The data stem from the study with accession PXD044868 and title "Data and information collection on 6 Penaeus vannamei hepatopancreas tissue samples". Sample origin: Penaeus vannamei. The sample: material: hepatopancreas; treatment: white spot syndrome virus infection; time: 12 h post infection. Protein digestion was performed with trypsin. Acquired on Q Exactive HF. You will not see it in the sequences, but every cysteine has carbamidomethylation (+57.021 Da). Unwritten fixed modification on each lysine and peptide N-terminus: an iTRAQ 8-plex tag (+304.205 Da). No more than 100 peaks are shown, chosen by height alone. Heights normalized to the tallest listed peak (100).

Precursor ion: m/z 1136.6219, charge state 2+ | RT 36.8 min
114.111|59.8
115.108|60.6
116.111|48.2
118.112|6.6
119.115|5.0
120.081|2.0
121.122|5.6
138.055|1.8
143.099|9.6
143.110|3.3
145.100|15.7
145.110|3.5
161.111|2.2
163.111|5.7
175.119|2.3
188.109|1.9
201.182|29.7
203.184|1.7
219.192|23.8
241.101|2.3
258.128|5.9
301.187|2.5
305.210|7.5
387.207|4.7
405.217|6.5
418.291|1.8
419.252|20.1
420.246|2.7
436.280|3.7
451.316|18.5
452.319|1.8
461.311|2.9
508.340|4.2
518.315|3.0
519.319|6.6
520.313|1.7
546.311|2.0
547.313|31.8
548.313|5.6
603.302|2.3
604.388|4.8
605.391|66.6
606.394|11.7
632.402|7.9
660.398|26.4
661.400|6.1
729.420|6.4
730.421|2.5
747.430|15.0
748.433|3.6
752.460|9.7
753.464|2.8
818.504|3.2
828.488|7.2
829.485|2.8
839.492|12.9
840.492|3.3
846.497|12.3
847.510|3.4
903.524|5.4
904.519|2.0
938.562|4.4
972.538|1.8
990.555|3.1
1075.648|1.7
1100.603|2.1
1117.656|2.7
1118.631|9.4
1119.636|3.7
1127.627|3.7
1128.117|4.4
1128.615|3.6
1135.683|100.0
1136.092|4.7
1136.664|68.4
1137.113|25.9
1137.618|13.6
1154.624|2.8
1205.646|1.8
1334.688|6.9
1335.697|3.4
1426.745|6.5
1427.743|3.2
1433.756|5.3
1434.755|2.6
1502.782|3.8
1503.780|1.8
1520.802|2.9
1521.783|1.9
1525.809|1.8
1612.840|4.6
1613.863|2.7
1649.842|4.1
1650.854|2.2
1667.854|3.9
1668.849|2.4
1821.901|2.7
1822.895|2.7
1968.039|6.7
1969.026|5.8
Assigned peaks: 114.111 is reporter ion, 115.108 is reporter ion, 116.111 is reporter ion, 118.112 is reporter ion, 119.115 is reporter ion, 121.122 is reporter ion, 419.252 is b1, 451.316 is y1, 452.319 is y1 13C, 508.340 is y2, 519.319 is a2, 547.313 is b2, 548.313 is b2 13C, 605.391 is y3, 606.394 is y3 13C, 632.402 is a3, 660.398 is b3, 661.400 is b3 13C, 729.420 is b4-H2O, 730.421 is b4-H2O 13C, 747.430 is b4, 748.433 is b4 13C, 752.460 is y4, 753.464 is y4 13C, 818.504 is a5, 828.488 is b5-H2O, 829.485 is b5-H2O 13C, 839.492 is y5, 840.492 is y5 13C, 846.497 is b5, 903.524 is b6, 938.562 is y6, 972.538 is b7-H2O, 990.555 is b7, 1100.603 is b8-H2O, 1127.627 is precursor-H2O²⁺, 1154.624 is y8, 1205.646 is b9, 1334.688 is b10, 1335.697 is b10 13C, 1426.745 is y11, 1427.743 is y11 13C, 1433.756 is b11, 1434.755 is b11 13C, 1502.782 is b12-H2O, 1503.780 is b12-H2O 13C, 1520.802 is b12, 1525.809 is y12, 1612.840 is y13, 1649.842 is b13-H2O, 1650.854 is b13-H2O 13C, 1667.854 is b13, 1668.849 is b13 13C, 1821.901 is b15, 1822.895 is b15 13C
Candidate: NQISVGSQSEVSFPGK
P(correct): 99%
PTMs: only the fixed ones | Elemental formula: C85[13C]14H162N26[15N]2O32 | Explained intensity: 57% | Source protein: Putative filamin-A isoform X4 (C7M84_021889, A0A3R7Q393) | Residues: 230-245 | Taxon: Penaeus vannamei | Observed mass: 2271.229 Da